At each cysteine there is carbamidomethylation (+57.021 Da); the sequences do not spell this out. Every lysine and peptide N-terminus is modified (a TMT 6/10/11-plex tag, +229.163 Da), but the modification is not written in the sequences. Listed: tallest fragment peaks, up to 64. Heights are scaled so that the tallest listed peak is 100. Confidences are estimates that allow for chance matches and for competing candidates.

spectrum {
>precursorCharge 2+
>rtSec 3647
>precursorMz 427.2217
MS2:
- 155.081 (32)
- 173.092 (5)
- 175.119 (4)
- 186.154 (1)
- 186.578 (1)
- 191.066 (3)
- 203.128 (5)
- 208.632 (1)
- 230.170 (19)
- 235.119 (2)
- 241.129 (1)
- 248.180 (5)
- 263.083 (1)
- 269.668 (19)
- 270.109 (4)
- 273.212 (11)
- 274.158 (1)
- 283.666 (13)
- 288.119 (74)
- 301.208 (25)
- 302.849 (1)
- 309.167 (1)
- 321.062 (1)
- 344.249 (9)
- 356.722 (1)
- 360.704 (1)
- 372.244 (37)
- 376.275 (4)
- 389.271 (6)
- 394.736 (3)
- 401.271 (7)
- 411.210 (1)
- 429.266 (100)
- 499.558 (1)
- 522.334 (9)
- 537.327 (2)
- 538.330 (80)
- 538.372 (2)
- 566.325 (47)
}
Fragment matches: 191.066 is y2; 288.119 is y3; 301.208 is b1; 372.244 is b2; 429.266 is b3; 566.325 is b4; 283.666 is b4 2+; 360.704 is b6 2+; 270.109 is y3-H2O; 273.212 is a1; 344.249 is a2; 401.271 is a3; 538.330 is a4; 155.081 is int. PG; 235.119 is int. HP; 230.170 is whole tag
Sequences that fit:
  AAGHPGD (prob. 98%)
Modifications: only the fixed ones | Chemical formula: C33[13C]4H57N10[15N]O12 | Precursor error: -0.5 ppm | Cleavages seen: 6 of 6 | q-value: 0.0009 | Protein match: Talin-1 (TLN1, Q9Y490) | Protein positions: 1172-1178 | Organism: Homo sapiens | Measured neutral mass: 852.429 Da | Cleavage: one end was not made by the enzyme | Order not shown by the fragments: none

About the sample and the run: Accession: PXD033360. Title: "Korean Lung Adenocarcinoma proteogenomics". Material from Homo sapiens was analysed. The sample: material: lung tissue; clinical group: never-smoker lung adenocarcinoma without EGFR or ALK alteration; extract: tryptic peptides, high-pH reversed-phase fraction, global proteome; fraction: 10. The peptides result from digestion with trypsin. Fragment spectra were generated by HCD and measured on Q Exactive.